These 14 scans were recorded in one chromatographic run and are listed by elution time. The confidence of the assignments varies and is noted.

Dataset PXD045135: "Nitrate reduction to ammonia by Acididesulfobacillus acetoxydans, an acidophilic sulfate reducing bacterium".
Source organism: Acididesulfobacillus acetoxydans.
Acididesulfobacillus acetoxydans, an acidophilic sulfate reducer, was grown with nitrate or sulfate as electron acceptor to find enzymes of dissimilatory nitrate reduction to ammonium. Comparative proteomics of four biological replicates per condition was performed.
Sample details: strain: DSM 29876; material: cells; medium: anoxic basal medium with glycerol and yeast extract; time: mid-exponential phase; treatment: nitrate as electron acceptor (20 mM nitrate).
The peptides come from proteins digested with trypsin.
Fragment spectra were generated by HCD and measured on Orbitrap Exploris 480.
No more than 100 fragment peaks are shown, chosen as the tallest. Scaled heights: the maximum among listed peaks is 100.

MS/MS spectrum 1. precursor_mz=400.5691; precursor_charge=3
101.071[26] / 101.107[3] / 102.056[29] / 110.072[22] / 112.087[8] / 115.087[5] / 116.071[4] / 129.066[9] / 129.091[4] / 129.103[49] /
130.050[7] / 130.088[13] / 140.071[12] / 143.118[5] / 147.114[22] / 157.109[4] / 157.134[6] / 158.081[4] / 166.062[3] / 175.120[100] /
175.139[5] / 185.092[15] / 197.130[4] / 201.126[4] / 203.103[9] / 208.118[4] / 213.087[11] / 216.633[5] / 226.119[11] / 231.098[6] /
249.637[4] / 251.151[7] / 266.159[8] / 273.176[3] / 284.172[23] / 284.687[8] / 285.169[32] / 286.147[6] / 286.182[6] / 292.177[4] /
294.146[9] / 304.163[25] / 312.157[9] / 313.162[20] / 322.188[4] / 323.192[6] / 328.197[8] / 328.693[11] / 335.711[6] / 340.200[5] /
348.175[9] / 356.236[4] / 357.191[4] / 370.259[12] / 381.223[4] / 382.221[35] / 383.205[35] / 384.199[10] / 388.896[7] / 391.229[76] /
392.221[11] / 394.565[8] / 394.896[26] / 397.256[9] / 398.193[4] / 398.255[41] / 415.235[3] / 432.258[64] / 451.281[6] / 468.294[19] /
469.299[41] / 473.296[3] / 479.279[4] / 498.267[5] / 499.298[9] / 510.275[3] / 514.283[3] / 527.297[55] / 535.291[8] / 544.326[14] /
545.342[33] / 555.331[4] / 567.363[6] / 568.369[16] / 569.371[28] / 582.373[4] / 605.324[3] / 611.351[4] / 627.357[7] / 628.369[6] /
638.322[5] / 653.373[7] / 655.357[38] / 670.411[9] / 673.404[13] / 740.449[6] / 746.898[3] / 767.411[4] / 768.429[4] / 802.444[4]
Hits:
#1 RQLEQIKER - 0.99
Fragment ions: y1 (175.120), y3 (432.258), b4 (527.297), b3 (398.255), b5 (655.357), y4 (545.342), b2 (285.169), immonium E (102.056), precursor-NH3+++ (394.896), immonium Q (101.071), y2 (304.163), y5 (673.404), a3 (370.259), y5-NH3++ (328.693), a4 (499.298), y5-H2O++ (328.197), precursor-H2O+++ (394.565), immonium R-NH3 (112.087), a5 (627.357), y3++ (216.633), b5-NH3 (638.322), b3-NH3 (381.223), y3-NH3++ (208.118), y1-H2O (157.109), y6 (802.444), y4++ (273.176), y3-NH3 (415.235), immonium K (101.107), b4-NH3 (510.275)

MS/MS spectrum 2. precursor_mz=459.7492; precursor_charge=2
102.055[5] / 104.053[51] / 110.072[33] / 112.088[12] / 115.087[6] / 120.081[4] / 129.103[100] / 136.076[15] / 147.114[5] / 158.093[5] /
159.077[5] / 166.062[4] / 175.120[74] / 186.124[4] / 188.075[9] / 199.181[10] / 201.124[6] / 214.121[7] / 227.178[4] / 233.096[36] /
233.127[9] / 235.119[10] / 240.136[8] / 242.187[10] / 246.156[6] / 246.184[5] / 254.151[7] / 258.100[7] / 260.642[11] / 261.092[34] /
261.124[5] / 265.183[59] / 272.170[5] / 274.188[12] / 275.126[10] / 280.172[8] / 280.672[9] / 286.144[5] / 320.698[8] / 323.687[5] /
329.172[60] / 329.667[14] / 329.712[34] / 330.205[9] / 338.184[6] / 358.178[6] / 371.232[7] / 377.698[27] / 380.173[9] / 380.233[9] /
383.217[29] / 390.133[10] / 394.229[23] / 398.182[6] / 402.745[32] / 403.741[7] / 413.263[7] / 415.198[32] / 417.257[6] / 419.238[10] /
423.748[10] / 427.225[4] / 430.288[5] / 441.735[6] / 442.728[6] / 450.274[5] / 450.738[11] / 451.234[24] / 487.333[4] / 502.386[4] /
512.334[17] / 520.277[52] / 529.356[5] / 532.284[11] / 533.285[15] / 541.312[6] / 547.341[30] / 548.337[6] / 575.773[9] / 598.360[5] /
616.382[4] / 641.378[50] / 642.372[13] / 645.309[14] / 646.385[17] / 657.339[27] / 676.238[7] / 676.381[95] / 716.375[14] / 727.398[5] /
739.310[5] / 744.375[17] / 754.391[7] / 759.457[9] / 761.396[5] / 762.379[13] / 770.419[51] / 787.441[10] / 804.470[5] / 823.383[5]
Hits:
#1 MEEVRVR - 0.99
Fragment ions: y1 (175.120), y4++ (265.183), immonium M (104.053), y6-NH3 (770.419), y5-NH3 (641.378), a2 (233.096), b2 (261.092), precursor-NH3++ (451.234), y6++ (394.229), y4-NH3 (512.334), b6 (744.375), a6 (716.375), b5 (645.309), y2 (274.188), immonium R-NH3 (112.088), precursor-H2O++ (450.738), b3 (390.133), y6 (787.441), y5-H2O++ (320.698), y3-NH3 (413.263), y3 (430.288), y1-NH3 (158.093), immonium E (102.055), y4 (529.356)
Probably co-isolated: LKEKFPR/2 at m/z 459.28, with b2 (242.187), b3 (371.232), y4 (547.341), y5 (676.381), y6 (804.470)

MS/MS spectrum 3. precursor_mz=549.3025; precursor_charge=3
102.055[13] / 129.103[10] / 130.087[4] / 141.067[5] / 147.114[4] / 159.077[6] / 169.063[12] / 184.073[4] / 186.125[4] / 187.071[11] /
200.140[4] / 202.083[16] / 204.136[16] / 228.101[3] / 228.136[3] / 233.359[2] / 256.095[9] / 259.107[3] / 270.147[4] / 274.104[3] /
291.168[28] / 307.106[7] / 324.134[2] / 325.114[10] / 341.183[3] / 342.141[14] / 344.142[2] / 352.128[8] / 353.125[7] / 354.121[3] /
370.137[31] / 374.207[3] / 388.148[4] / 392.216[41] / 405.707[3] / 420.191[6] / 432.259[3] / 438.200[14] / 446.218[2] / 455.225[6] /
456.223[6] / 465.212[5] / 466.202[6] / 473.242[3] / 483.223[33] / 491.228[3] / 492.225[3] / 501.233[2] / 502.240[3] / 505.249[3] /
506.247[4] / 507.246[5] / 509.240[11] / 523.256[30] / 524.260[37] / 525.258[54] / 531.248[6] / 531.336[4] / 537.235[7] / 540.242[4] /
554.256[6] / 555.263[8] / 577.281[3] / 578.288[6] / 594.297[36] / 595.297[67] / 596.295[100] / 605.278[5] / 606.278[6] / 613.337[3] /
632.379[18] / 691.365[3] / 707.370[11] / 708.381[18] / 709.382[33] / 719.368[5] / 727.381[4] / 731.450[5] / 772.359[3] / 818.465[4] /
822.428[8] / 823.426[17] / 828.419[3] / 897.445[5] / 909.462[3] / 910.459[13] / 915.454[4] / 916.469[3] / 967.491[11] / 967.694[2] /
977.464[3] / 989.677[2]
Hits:
#1 VREIDNTSVTVERK - 0.99
Fragment ions: b6-H2O (709.382), y5 (632.379), immonium E (102.055), y1-H2O (129.103), y6 (731.450), b8-H2O (897.445), b8 (915.454), y7 (818.465), y1 (147.114), b6 (727.381), y4 (531.336), y1-NH3 (130.087), b5 (613.337), b7 (828.419), b7-H2O++ (405.707), y3 (432.259)
Probably co-isolated: EGSNLAMTSGK/2 at m/z 547.76, with b2 (187.071), y2 (204.136), b3 (274.104), y3 (291.168), b4 (388.148), y4 (392.216), b5 (501.233), y5 (523.256), y6 (594.297)

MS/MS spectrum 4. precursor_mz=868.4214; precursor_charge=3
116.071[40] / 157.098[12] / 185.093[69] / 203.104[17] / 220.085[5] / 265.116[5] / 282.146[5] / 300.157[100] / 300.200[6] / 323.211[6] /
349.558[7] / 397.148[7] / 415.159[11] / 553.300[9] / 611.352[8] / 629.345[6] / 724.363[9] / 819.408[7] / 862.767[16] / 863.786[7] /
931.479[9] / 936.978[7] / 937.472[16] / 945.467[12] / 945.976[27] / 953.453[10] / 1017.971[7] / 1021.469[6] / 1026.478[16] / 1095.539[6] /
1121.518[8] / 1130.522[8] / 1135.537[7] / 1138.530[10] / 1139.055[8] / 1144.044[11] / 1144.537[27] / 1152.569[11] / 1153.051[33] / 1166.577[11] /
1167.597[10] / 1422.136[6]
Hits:
#1 ENGNPPKADNTPAGNTDKTQPGVPSP - 0.60
Fragment ions: y3 (300.157), y2-H2O (185.093), y1 (116.071), b23-NH3++ 13C (1144.537), y2 (203.104), internal GV (157.098), b4 (415.159), b23-NH3++ (1144.044), b23++ (1152.569), b19-NH3++ (953.453), b11 (1138.530), y6 (553.300), y15-H2O++ (724.363), b4-H2O (397.148), internal PPK (323.211), y3-H2O (282.146)

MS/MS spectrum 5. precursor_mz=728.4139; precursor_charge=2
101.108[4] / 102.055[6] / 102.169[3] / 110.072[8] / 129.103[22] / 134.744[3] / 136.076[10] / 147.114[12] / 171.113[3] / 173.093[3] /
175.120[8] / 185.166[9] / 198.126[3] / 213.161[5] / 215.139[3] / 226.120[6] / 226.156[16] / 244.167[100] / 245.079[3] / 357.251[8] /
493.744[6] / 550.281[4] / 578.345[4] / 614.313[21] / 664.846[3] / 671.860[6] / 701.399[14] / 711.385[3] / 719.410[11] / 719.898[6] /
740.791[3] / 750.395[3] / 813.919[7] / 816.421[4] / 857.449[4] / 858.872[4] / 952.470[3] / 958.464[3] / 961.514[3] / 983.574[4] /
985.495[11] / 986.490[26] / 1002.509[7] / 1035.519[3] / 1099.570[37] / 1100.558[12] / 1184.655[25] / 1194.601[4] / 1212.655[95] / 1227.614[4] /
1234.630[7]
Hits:
#1 LTEELRDEILPK - 0.99
Fragment ions: y2 (244.167), b10 (1212.655), b9 (1099.570), b8 (986.490), a10 (1184.655), y1-H2O (129.103), y2-H2O (226.156), y1 (147.114), precursor-H2O++ (719.410), y3 (357.251), immonium E (102.055), precursor-NH3++ (719.898), b8++ (493.744), y11++ (671.860), b7 (857.449), y8 (983.574), b9++ (550.281), immonium K (101.108), b2 (215.139), internal DE (245.079)

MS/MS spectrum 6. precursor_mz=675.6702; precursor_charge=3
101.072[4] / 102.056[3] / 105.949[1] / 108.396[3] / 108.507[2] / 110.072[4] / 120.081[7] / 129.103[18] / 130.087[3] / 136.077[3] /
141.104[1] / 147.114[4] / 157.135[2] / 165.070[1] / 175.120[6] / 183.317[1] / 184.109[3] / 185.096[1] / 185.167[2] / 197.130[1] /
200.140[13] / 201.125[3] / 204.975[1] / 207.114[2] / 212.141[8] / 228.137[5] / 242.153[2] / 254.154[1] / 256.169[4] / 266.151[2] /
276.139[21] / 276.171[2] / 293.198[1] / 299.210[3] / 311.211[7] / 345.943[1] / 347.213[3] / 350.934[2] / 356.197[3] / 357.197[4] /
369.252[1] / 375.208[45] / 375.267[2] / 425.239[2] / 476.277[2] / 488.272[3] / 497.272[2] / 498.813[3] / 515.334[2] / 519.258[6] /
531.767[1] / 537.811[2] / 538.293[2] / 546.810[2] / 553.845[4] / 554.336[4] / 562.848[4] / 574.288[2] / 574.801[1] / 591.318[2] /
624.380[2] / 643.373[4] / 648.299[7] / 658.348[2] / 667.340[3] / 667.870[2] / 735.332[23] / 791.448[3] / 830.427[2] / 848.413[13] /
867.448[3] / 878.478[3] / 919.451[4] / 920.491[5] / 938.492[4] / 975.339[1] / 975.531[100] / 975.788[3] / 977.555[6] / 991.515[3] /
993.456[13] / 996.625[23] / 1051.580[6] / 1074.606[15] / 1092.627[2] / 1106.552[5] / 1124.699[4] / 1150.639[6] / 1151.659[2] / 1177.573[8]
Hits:
#1 KYEGLDGTELAISESQER - 0.90
Fragment ions: y6 (735.332), b9 (993.456), y7 (848.413), b11 (1177.573), y5 (648.299), y1 (175.120), y4 (519.258), b10 (1106.552), y8 (919.451), immonium Q (101.072), immonium Y (136.077), immonium E (102.056), b5 (591.318), b5-NH3 (574.288)
Probably co-isolated: M[+15.9949]KVPSFELQVR/2 at m/z 675.37, with b2 (276.139), b3 (375.208), y4 (515.334), y6 (791.448), y7 (878.478), y8 (975.531), y9 (1074.606)

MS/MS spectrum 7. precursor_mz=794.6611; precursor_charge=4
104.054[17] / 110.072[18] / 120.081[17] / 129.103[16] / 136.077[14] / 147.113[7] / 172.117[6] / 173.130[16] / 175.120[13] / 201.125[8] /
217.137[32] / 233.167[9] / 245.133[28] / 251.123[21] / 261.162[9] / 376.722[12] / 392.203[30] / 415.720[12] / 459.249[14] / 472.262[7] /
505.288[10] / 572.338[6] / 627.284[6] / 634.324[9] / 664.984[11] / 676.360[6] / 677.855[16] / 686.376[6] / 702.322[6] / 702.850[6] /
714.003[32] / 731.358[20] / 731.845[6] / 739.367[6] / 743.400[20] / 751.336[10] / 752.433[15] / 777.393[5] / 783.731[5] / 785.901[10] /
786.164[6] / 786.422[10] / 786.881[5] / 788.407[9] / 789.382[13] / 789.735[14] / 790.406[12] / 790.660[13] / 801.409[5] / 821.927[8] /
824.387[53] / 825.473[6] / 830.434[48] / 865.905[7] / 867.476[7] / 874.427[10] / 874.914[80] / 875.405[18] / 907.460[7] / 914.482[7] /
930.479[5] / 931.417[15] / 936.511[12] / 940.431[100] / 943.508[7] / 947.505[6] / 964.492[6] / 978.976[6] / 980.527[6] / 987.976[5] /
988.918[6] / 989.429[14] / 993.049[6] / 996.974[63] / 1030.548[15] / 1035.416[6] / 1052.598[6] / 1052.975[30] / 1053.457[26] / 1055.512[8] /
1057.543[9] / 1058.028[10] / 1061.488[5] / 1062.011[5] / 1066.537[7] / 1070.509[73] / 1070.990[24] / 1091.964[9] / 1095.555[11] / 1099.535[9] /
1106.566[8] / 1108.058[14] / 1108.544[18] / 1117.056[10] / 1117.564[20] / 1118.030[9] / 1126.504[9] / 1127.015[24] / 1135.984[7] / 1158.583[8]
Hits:
#1 ETILVNHSAPFIDHPSTQSGTLSGNIFHR - 0.90
Fragment ions: y7 (830.434), b21++ 13C (1117.564), y6 (743.400), b21-NH3++ (1108.544), immonium H (110.072), immonium F (120.081), b21-H2O++ (1108.058), y3 (459.249), y1 (175.120), y7++ (415.720), y22+++ (790.406), b21++ (1117.056), b20-NH3++ (1058.028), y19++ (1057.543), y8 (943.508), y8++ (472.262), b20++ (1066.537), y5 (686.376), b9-H2O (947.505), y4 (572.338), y15++ (801.409), b17++ (930.479)

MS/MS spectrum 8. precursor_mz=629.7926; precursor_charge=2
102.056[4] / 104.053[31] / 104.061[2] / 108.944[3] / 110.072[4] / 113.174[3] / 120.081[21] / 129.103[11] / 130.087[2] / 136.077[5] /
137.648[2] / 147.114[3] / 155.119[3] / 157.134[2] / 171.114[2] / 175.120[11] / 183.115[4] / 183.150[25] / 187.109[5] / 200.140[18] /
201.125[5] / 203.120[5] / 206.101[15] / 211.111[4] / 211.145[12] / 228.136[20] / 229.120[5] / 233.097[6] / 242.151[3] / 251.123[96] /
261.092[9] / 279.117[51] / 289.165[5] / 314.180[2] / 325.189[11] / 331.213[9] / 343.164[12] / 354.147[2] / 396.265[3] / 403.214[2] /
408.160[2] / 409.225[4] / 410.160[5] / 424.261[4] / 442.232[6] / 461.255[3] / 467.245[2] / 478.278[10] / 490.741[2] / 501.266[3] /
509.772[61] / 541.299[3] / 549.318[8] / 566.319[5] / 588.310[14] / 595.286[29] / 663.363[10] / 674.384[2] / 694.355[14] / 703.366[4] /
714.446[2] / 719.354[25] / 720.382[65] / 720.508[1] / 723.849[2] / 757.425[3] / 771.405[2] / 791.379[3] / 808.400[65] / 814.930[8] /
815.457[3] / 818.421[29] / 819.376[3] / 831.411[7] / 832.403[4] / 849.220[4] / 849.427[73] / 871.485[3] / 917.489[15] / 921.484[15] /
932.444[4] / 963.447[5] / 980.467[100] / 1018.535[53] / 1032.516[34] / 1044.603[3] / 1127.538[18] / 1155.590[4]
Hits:
#1 MFMEGNAFGVR - 0.99
Fragment ions: y9 (980.467), a2 (251.123), y8 (849.427), y7 (720.382), b2 (279.117), immonium M (104.053), immonium F (120.081), y10 (1127.538), y1 (175.120), y4 (478.278), y6 (663.363), y3 (331.213), internal ME (261.092), y5 (549.318), y8-H2O (831.411), internal ME-CO (233.097), y9-NH3 (963.447), b3 (410.160), immonium E (102.056), y8-NH3 (832.403), y7-NH3 (703.366), y4-NH3 (461.255), y9++ (490.741), internal FME (408.160), y3-NH3 (314.180)
Probably co-isolated: AGIPINVGEFSR/2 at m/z 630.35, with b3 (242.151), y3 (409.225), y5 (595.286), y6 (694.355), y7 (808.400), y8 (921.484), y9 (1018.535)

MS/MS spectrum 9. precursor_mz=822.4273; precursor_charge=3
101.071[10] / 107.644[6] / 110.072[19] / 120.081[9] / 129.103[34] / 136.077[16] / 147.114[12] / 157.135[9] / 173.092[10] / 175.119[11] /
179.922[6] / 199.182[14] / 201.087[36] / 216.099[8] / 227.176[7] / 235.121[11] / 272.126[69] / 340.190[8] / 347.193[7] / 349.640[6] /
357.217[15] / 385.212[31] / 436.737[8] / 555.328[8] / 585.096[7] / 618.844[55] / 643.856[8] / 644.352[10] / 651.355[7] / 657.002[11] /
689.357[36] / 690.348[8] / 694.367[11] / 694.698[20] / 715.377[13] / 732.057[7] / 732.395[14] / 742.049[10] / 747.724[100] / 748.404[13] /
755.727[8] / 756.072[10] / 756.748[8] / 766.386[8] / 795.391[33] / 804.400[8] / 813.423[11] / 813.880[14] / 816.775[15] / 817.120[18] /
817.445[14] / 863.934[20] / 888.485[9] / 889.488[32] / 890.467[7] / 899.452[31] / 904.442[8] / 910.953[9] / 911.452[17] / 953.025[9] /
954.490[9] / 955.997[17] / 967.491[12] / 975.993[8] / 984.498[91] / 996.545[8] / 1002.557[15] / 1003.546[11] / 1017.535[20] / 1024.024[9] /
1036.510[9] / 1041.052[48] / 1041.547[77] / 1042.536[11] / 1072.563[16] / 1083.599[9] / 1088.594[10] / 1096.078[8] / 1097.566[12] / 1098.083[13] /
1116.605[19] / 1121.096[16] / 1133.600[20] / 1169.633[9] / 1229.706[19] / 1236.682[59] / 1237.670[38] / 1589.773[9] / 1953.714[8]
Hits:
#1 AEALIGIAHPDFRDELIQEAEK - 0.90
Fragment ions: y17++ (984.498), y18++ 13C (1041.547), b3 (272.126), y18++ (1041.052), y11++ (689.357), b2 (201.087), y1-H2O (129.103), y13++ (795.391), b4 (385.212), y15++ (899.452), y14++ (863.934), immonium H (110.072), y16++ (955.997), a4 (357.217), y19+++ 13C (732.395), y1 (147.114), y19++ (1097.566), y7-NH3 (813.423), immonium Q (101.071), b11 (1088.594), a2 (173.092), immonium F (120.081), y13 (1589.773), y17-NH3++ (975.993), y19+++ (732.057), y3 (347.193)
Probably co-isolated: KGDFLGATVQVIPHITNEIKER/3 at m/z 822.46, with y1 (175.119), b9 (889.488), y8 (1002.557), b10 (1017.535), b11 (1116.605), y10 (1236.682)

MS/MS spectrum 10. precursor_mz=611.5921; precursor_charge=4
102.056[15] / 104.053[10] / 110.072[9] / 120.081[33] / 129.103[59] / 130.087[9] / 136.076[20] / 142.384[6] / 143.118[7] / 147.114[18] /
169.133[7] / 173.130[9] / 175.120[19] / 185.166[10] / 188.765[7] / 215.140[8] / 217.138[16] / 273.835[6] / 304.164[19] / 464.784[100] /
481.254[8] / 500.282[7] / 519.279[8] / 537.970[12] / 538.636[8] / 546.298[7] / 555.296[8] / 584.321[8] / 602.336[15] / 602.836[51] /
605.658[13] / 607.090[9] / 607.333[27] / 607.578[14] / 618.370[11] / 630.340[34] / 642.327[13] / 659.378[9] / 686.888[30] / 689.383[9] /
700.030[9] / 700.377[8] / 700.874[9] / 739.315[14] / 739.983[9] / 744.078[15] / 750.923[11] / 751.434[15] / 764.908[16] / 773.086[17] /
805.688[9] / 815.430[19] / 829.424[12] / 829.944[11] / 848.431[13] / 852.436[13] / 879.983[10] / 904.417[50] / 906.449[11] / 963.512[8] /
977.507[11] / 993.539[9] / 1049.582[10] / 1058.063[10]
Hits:
#1 KSLEEVEQKLGALGLGFRKPED - 0.90
Fragment ions: y12++ (630.340), immonium F (120.081), y13++ (686.888), precursor-NH3++++ (607.333), b7 (815.430), immonium E (102.056), y7 (848.431), y14++ (750.923), y19++ (1058.063), precursor-H2O++++ (607.090), y18++ (993.539), y8++ (481.254), b10-NH3++ (584.321)

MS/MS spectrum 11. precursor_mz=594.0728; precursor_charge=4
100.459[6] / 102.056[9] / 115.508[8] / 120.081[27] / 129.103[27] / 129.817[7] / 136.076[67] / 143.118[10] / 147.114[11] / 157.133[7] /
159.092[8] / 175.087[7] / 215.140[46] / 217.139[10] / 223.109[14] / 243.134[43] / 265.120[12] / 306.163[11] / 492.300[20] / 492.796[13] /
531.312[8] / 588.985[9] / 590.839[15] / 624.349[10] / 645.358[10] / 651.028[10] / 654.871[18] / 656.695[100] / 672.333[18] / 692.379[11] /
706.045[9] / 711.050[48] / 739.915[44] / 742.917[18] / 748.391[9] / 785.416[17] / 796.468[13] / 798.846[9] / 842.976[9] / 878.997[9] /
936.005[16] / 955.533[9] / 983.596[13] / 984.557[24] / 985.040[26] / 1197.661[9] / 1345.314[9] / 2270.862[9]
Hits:
#1 LEYPDASLKELGEMLRPQVGK - 0.90
Fragment ions: y18+++ (656.695), immonium Y (136.076), y19+++ (711.050), a2 (215.140), b2 (243.134), y1-H2O (129.103), y13++ (742.917), y17++ (936.005), y1 (147.114), y17+++ (624.349), y15++ (842.976), immonium E (102.056)

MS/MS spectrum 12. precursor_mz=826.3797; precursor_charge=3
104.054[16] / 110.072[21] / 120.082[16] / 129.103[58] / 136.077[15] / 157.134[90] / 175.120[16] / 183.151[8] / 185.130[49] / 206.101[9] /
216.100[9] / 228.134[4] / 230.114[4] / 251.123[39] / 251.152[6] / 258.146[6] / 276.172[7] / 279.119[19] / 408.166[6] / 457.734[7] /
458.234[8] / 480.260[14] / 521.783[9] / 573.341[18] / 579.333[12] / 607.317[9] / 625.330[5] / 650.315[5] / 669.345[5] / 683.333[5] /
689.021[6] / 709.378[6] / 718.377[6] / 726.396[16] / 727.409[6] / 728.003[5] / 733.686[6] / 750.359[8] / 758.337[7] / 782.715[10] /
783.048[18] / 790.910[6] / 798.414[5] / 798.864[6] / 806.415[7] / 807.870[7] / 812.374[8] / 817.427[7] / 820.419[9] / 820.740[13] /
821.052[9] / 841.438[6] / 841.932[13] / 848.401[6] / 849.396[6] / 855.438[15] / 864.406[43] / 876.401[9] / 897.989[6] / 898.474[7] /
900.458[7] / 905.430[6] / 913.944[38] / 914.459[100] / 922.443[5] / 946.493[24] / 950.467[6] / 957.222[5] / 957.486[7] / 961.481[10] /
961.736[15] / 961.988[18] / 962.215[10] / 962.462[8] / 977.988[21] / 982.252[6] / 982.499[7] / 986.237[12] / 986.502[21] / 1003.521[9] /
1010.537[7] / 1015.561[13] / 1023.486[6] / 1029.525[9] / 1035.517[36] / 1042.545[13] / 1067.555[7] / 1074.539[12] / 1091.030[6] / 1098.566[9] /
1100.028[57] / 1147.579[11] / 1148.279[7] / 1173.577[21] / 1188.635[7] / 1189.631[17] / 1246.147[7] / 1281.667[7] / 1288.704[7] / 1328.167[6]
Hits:
#1 LNMDEFAMGSSTENSHFRFTR - 0.90
Fragment ions: y15++ (864.406), immonium H (110.072), y5 (726.396), immonium M (104.054), immonium F (120.082), y1 (175.120), y4 (579.333), y2 (276.172), y5-NH3 (709.378), b2 (228.134)

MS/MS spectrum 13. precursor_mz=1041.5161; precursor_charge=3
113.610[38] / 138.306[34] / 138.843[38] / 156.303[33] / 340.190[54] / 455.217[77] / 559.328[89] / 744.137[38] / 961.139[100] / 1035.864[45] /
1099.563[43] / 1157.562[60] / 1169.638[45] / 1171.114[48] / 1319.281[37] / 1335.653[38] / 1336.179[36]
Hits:
#1 EIPLEDIDYIVM[+15.9949]NHVEGDHSGALPALMK - 0.60
Fragment ions: y5 (559.328), internal PLED (455.217), b3 (340.190), y24++ (1335.653)

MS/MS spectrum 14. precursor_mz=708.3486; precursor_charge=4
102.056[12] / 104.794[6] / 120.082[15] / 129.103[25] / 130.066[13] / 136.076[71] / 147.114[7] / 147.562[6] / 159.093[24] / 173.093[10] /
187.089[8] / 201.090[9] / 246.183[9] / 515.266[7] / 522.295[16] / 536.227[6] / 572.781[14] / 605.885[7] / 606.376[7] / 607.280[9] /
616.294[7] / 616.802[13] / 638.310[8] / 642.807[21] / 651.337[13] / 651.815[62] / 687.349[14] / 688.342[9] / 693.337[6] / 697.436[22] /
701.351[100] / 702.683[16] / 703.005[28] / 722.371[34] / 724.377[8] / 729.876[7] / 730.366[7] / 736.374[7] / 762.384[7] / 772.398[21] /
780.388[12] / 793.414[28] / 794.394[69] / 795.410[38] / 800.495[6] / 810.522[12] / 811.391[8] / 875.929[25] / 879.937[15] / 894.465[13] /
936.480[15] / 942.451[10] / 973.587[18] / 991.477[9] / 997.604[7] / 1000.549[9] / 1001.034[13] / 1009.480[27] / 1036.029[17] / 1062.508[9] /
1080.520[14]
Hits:
#1 AGGRIPENPHDSAVWYADTAAEFEVK - 0.99
Fragment ions: b14++ (701.351), immonium Y (136.076), b15++ (794.394), b13++ (651.815), b8 (795.410), y6 (722.371), y7 (793.414), y9 (1009.480), b16++ (875.929), y1-H2O (129.103), immonium W (159.093), b13-H2O++ (642.807), y4 (522.295), immonium F (120.082), y10 (1080.520), b11++ (572.781), y5 (651.337), y8 (894.465), immonium E (102.056), internal TA (173.093), y10-H2O (1062.508), y2 (246.183), y9-H2O (991.477), b12-H2O++ (607.280), internal AE (201.090), b12++ (616.294), b10++ (515.266), y1 (147.114)